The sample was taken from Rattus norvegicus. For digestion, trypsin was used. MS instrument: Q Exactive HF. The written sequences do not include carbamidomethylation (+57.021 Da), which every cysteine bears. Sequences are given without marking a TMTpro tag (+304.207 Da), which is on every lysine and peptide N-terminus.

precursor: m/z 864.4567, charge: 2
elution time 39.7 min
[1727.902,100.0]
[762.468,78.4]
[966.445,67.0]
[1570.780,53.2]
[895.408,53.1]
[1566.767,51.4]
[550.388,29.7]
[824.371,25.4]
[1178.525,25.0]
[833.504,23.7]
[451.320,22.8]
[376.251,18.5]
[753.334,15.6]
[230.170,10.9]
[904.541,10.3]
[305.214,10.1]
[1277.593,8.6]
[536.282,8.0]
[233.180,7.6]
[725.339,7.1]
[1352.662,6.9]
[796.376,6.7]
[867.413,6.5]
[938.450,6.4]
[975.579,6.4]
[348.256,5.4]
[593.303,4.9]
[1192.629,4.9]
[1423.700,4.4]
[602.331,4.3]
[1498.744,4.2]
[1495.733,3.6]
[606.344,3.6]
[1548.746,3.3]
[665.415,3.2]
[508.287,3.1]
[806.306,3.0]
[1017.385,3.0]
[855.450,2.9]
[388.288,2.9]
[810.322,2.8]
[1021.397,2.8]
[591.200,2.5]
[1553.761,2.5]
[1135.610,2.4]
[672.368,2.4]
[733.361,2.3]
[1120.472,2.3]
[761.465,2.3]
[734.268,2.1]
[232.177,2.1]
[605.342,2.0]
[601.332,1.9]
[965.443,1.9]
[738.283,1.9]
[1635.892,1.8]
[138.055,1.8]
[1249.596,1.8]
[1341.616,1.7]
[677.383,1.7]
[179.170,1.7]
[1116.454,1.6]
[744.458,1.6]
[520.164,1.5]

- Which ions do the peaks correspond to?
    451.32 y1 +K
  550.39 y2 +V
  665.42 y3 +D
  762.47 y4 +P
  833.50 y5 +A
  904.54 y6 +A
  975.58 y7 +A
  1135.61 y8 +C
  1192.63 y9 +G
  1352.66 y10 +C
  376.25 b1 +A
  536.28 b2 +C
  593.30 b3 +G
  753.33 b4 +C
  824.37 b5 +A
  895.41 b6 +A
  966.45 b7 +A
  1178.53 b9 +PD
  1277.59 b10 +V
  744.46 y4-H2O
  348.26 a1
  508.29 a2
  725.34 a4
  796.38 a5
  867.41 a6
  938.45 a7
  1249.60 a10
  855.45 precursor-H2O^2
  1727.90 precursor
  305.21 tag ion

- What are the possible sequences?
  ACGCAAAPDVK
P(correct): 0.99

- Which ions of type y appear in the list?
  y1, y2, y3, y4, y5, y6, y7, y8, y9 and y10.

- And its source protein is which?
  Tenascin (Tnc, A0A8I6ARC1), residues 110 to 120; the same sequence is also encoded elsewhere (other genes: 1).